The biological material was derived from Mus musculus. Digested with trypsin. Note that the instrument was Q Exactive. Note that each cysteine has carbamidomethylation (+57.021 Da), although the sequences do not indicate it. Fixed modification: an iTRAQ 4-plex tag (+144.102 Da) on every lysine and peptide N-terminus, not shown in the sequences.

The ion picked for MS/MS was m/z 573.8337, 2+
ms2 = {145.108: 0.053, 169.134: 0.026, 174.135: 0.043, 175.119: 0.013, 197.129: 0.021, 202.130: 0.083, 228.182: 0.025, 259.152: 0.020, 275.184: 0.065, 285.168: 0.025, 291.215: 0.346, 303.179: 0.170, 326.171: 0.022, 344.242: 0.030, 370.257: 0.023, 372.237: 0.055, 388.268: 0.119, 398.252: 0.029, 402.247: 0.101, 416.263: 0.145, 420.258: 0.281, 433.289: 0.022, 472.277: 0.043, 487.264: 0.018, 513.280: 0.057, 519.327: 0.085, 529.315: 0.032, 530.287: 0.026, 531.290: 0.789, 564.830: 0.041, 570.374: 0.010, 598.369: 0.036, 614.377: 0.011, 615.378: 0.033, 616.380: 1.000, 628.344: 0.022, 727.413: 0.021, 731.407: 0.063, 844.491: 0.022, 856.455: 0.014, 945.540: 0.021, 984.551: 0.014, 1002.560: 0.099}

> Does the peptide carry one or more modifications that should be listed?
No reportable modification.

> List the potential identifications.
GTLDPVEK [0.99]

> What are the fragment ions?
145.108 [intact tag], 169.134 [int. PV-CO], 174.135 [a1], 197.129 [int. PV], 202.130 [b1], 275.184 [a2], 285.168 [b2-H2O], 291.215 [y1], 303.179 [b2], 326.171 [int. LDP], 388.268 [a3], 398.252 [b3-H2O], 402.247 [y2-H2O], 416.263 [b3], 420.258 [y2], 513.280 [b4-H2O], 519.327 [y3], 531.290 [b4], 564.830 [p-H2O^2], 598.369 [y4-H2O], 616.380 [y4], 628.344 [b5], 727.413 [b6], 731.407 [y5], 844.491 [y6], 856.455 [b7], 945.540 [y7]

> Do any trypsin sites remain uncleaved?
None were missed.

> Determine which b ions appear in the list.
b1, b2, b3, b4, b5, b6 and b7.